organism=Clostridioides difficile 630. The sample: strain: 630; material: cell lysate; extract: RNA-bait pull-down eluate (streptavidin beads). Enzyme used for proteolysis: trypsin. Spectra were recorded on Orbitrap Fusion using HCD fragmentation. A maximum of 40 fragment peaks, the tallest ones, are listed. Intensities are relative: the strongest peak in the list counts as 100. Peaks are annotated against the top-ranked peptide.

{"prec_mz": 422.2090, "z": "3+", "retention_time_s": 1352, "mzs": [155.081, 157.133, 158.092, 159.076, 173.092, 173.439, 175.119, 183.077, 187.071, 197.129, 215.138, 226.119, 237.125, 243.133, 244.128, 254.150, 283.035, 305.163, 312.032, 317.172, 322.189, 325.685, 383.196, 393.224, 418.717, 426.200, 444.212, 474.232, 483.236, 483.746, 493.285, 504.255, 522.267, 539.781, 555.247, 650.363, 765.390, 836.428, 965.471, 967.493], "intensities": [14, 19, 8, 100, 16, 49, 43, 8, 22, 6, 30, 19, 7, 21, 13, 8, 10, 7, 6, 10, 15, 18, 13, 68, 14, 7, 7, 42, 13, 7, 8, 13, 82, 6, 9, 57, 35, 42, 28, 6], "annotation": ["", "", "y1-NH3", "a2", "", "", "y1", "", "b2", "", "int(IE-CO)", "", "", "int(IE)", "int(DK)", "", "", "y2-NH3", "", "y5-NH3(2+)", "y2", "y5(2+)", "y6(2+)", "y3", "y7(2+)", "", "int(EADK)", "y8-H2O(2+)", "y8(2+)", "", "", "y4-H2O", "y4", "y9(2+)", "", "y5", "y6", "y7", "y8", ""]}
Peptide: DAIEADKEAFR
Match confidence: high
Mods: none
Theoretical neutral mass: 1263.6095 Da
Precursor mass error: -3.4 ppm
Taxon: Clostridioides difficile
Measured neutral mass: 1263.605 Da
Order taken from the database: D1-A2